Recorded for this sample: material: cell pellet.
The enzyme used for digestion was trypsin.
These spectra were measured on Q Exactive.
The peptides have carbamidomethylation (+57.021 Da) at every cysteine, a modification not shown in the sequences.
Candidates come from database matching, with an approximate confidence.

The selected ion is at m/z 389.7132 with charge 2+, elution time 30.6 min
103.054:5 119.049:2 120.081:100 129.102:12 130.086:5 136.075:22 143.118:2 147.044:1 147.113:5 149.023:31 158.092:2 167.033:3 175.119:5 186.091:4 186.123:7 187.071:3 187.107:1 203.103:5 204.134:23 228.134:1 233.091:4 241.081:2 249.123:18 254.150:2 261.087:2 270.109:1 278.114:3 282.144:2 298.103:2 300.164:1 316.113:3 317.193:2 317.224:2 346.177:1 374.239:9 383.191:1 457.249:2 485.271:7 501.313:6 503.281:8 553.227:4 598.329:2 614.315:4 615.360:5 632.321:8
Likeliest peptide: YNLAAAR (90%)
Calculated mass: 777.4133 Da | Precursor mass error: -1.9 ppm | Cleavages seen: 4 of 6 | Precursor neutral mass: 777.412 Da | Stretches of unproven order: L3-A4
Fragment annotation: y1 +R 175.119, y3 +AA 317.193, y5 +LA 501.313, y6 +N 615.360, b2 +YN 278.114, y1-17 158.092, y3-17 300.164, y6-17 598.329, b2-17 261.087, Imm-Y 136.075